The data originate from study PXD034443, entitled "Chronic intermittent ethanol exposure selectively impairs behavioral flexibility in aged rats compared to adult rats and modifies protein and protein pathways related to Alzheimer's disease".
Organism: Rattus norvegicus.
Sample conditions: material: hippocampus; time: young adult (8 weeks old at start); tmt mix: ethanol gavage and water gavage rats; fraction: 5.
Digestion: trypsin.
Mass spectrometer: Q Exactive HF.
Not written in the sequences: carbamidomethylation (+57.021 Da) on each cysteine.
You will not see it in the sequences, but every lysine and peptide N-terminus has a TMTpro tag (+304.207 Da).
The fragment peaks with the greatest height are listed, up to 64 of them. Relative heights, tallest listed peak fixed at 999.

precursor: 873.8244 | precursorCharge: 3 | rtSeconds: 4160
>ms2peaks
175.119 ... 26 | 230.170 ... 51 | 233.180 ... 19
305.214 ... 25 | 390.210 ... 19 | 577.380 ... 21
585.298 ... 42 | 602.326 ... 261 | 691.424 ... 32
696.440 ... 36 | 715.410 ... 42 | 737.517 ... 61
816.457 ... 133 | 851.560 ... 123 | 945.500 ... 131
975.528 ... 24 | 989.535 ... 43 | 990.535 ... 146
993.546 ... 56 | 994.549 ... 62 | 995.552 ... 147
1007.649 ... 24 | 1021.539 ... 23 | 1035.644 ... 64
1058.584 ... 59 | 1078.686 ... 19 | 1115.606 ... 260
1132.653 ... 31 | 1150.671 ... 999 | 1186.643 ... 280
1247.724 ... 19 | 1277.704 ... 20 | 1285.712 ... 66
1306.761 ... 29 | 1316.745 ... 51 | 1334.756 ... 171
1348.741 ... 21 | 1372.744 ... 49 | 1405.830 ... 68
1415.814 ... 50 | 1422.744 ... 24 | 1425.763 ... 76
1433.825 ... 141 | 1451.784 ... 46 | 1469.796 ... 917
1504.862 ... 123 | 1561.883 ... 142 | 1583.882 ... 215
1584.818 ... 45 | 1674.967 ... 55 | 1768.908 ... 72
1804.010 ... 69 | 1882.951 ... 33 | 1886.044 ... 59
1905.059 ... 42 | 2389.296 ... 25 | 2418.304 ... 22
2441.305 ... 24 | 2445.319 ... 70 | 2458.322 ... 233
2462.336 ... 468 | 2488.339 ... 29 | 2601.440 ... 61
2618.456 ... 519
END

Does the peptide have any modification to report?
None to report.

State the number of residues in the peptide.
Its length is 20 residues.

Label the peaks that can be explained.
y_1 +R (175.119); y_6 (602.326); y_7 +I (715.410); y_8 +T (816.457); y_9 +E (945.500); y_10 +L (1058.584); y_11 +G (1115.606); y_12 +A (1186.643); y_13 +V (1285.712); y_14 +S (1372.744); y_15 +P (1469.796); y_16 +D (1584.818); y_18 +PS (1768.908); y_19 +N (1882.951); b_1 +K (737.517); b_2 +N (851.560); b_4 +PS (1035.644); b_5 +D (1150.671); b_6 +P (1247.724); b_7 +S (1334.756); b_8 +V (1433.825); b_9 +A (1504.862); b_10 +G (1561.883); b_11 +L (1674.967); b_12 +E (1804.010); b_13 +T (1905.059); y_6-NH3 (585.298); y_15-H2O (1451.784); b_5-H2O (1132.653); b_7-H2O (1316.745); b_8-H2O (1415.814); a_4 (1007.649); a_7 (1306.761); a_8 (1405.830); whole tag (305.214)

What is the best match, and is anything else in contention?
- KNPSDPSVAGLETIPTATGR: firm

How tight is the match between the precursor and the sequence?
Error in ppm: -0.4 (calculated m/z 873.8248).